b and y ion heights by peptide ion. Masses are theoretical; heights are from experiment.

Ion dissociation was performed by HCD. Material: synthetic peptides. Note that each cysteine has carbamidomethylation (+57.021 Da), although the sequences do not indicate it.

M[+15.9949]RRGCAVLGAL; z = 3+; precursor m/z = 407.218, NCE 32
132.1019 = 67 "y1",
203.1390 = 9 "y2",
374.6707 = 7 "b6++",
424.2049 = 19 "b7++",
480.7469 = 12 "b8++",
509.2577 = 100 "b9++",
544.7762 = 30 "b10++",
847.4025 = 2 "b7",
1017.5081 = 3 "b9"

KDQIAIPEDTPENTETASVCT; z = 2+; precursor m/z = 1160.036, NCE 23
244.1292 = 1 "b2",
280.0962 = 18 "y2",
372.1878 = 1 "b3",
379.1646 = 4 "y3",
466.1966 = 5 "y4",
485.2718 = 5 "b4",
537.2337 = 3 "y5",
556.3090 = 9 "b5",
638.2814 = 3 "y6",
669.3930 = 100 "b6",
766.4457 = 1 "b7",
767.3240 = 1 "y7",
776.8781 = 1 "b14++",
841.3994 = 2 "b15++",
868.3717 = 1 "y8",
891.9232 = 2 "b16++",
895.4883 = 2 "b8",
927.4418 = 5 "b17++",
970.9578 = 5 "b18++",
982.4146 = 1 "y9",
1010.5153 = 4 "b9",
1020.4920 = 6 "b19++",
1100.5073 = 5 "b20++",
1111.5630 = 8 "b10",
1208.5100 = 5 "y11",
1309.5576 = 1 "y12",
1337.6583 = 1 "b12",
1451.7013 = 1 "b13",
1650.6799 = 1 "y15"

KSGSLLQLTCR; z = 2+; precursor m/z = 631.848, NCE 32
175.1190 = 15 "y1",
216.1343 = 14 "b2",
273.1557 = 3 "b3",
335.1496 = 7 "y2",
339.1736 = 2 "y5++",
360.1878 = 3 "b4",
395.7156 = 1 "y6++",
436.1973 = 20 "y3",
473.2718 = 9 "b5",
549.2814 = 28 "y4",
586.3559 = 12 "b6",
677.3399 = 48 "y5",
714.4145 = 5 "b7",
790.4240 = 52 "y6",
827.4985 = 4 "b8",
903.5081 = 20 "y7",
928.5462 = 2 "b9",
990.5401 = 11 "y8",
1047.5615 = 48 "y9",
1134.5936 = 100 "y10"

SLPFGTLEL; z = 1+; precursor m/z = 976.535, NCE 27
201.1234 = 1 "b2",
261.1445 = 3 "y2",
298.1761 = 4 "b3",
374.2286 = 1 "y3",
445.2445 = 1 "b4",
475.2762 = 1 "y4",
502.2660 = 2 "b5",
532.2977 = 3 "y5",
603.3137 = 8 "b6",
679.3661 = 2 "y6",
716.3978 = 5 "b7",
776.4189 = 100 "y7",
845.4404 = 8 "b8"

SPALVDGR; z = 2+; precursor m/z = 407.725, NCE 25
175.1190 = 1 "y1",
185.0921 = 38 "b2",
223.6215 = 1 "y4++",
232.1404 = 36 "y2",
256.1292 = 49 "b3",
280.1635 = 2 "y5++",
315.6821 = 2 "y6++",
347.1674 = 23 "y3",
364.2085 = 100 "y7++",
369.2133 = 18 "b4",
446.2358 = 74 "y4",
468.2816 = 4 "b5",
559.3198 = 63 "y5",
583.3086 = 3 "b6",
630.3569 = 94 "y6",
640.3301 = 1 "b7",
727.4097 = 4 "y7"

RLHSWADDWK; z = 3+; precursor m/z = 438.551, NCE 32
147.1128 = 41 "y1",
204.1293 = 37 "b3++",
247.6453 = 17 "b4++",
270.1924 = 32 "b2",
333.1921 = 100 "y2",
340.6850 = 28 "b5++",
376.2036 = 8 "b6++",
407.2514 = 77 "b3",
433.7170 = 26 "b7++",
448.2191 = 15 "y3",
491.2305 = 28 "b8++",
494.2834 = 58 "b4",
563.2460 = 18 "y4",
584.2701 = 1 "b9++",
634.2831 = 49 "y5",
680.3627 = 9 "b5",
751.3998 = 4 "b6",
820.3624 = 10 "y6",
866.4268 = 7 "b7",
907.3945 = 5 "y7",
981.4537 = 22 "b8"